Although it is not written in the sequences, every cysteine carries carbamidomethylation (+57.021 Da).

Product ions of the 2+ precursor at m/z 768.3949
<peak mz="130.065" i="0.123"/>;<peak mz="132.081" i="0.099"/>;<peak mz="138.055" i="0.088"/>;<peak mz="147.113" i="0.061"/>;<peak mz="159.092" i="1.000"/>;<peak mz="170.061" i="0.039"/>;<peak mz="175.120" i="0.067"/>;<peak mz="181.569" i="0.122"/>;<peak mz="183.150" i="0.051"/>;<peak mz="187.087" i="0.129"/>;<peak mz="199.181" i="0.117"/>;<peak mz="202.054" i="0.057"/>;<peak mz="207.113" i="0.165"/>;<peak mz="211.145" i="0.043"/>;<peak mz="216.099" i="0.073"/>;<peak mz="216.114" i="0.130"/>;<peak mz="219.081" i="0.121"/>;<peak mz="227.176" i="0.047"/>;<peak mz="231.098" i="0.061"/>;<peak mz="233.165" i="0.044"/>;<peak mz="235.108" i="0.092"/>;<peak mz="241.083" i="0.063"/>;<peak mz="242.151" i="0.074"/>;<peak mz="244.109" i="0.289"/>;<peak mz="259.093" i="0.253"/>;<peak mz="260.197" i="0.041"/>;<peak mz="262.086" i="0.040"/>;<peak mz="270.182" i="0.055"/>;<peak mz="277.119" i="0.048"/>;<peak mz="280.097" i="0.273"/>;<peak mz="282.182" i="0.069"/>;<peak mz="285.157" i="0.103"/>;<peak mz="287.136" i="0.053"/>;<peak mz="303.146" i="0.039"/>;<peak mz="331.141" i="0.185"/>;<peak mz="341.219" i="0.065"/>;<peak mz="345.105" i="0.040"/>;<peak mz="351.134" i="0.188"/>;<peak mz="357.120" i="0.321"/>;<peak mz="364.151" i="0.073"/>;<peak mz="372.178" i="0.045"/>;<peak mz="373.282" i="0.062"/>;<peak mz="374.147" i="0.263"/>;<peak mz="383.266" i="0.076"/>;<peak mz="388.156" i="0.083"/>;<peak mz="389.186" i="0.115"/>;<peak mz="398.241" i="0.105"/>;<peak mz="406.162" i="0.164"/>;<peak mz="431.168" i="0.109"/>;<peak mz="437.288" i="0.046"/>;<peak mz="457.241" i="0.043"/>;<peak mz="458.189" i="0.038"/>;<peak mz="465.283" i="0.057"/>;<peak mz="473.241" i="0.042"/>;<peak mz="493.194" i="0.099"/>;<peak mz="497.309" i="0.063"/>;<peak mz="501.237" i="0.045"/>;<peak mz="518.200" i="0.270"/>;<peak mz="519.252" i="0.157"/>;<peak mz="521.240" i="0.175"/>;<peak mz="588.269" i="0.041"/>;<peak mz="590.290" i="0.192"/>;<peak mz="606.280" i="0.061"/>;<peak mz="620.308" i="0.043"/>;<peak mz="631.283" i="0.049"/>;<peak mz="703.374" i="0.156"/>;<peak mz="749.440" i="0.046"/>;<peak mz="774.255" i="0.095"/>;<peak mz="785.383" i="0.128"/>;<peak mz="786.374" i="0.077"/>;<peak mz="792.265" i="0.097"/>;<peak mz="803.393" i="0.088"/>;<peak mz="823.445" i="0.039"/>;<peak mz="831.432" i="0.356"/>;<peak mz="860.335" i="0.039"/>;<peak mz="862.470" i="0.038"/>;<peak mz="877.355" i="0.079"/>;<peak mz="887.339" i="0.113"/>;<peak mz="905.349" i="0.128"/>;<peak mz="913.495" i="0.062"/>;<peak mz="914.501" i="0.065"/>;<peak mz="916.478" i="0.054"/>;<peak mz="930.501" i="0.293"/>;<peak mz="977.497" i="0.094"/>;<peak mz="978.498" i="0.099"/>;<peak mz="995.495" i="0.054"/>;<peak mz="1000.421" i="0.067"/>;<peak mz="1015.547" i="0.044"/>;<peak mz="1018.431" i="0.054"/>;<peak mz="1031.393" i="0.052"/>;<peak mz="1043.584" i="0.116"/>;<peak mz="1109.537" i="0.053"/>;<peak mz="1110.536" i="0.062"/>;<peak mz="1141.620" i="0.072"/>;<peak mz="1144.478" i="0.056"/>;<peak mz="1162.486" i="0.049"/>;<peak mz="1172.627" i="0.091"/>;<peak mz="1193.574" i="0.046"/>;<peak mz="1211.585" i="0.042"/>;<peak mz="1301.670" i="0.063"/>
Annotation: 175.120 y1, 519.252 y4, 590.290 y5, 703.374 y6, 831.432 y7, 930.501 y8, 1043.584 y9, 1172.627 y10, 1301.670 y11, 235.108 b2, 364.151 b3, 493.194 b4, 606.280 b5, 287.136 y2-NH3, 501.237 y4-H2O, 457.241 y8-NH3 2+, 588.269 b5-H2O, 207.113 a2, 341.219 internal LVQ, 372.178 internal EEL, 406.162 internal FEE
Possible peptides:
1. SFEELVQLASQER (prob. 99%)
PTMs: none
Chemical formula: C66H106N18O24
Residues the ladder does not order: S1-F2, S10-E12
Likely also present: IITHPNFNGNTLDNDIM[Oxidation]LIK (3+), giving 147.113 y1, 227.176 b2, 260.197 y2, 373.282 y3, 465.283 b4, 823.445 b7, 862.470 y7, 977.497 y8

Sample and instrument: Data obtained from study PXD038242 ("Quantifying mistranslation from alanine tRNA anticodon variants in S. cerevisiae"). The analysed material came from Saccharomyces cerevisiae. Sample details: material: cells; medium: medium lacking leucine and uracil. The proteins had been digested by trypsin. The instrument in this experiment was Orbitrap Eclipse; ions were fragmented by HCD.